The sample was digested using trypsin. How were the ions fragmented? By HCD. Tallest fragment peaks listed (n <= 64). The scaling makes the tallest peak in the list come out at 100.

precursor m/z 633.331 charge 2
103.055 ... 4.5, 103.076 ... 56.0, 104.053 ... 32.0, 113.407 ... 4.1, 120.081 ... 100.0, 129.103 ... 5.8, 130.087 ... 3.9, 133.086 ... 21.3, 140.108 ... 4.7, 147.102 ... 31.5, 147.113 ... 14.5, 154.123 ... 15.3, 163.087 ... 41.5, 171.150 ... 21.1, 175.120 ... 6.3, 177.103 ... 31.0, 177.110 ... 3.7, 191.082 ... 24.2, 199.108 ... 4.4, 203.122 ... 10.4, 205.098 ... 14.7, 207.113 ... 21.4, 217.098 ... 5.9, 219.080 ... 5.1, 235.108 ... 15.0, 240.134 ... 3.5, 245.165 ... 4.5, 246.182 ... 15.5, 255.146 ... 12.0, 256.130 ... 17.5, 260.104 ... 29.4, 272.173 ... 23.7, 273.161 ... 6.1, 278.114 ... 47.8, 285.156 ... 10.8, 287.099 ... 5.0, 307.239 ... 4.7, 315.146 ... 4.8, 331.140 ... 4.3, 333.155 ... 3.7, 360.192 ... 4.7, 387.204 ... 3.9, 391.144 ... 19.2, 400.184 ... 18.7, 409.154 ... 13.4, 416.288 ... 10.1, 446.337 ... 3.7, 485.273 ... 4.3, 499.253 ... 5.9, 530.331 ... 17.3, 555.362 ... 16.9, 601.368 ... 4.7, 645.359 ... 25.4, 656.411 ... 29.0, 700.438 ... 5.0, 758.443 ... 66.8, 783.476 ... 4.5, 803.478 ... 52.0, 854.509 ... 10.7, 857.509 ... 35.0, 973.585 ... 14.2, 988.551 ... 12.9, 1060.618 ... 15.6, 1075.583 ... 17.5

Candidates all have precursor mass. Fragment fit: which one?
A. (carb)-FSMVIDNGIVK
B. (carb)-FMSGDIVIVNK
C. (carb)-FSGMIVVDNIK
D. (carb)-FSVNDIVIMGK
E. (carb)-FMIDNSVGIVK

Answer: A

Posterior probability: 0.85
Fragment assignments:
* 104.053 = imm M
* 120.081 = imm F
* 129.103 = y1-H2O+
* 130.087 = y1-NH3+
* 147.113 = y1+
* 163.087 = a1+
* 191.082 = b1+
* 219.080 = int(SM)
* 246.182 = y2+
* 260.104 = b2-H2O+
* 278.114 = b2+
* 285.156 = int(NGI)
* 287.099 = int(DNG)
* 391.144 = b3-H2O+
* 400.184 = int(IDNG)
* 409.154 = b3+
* 416.288 = y4+
* 530.331 = y5+
* 645.359 = y6+
* 758.443 = y7+
* 857.509 = y8+
* 988.551 = y9+
* 1075.583 = y10+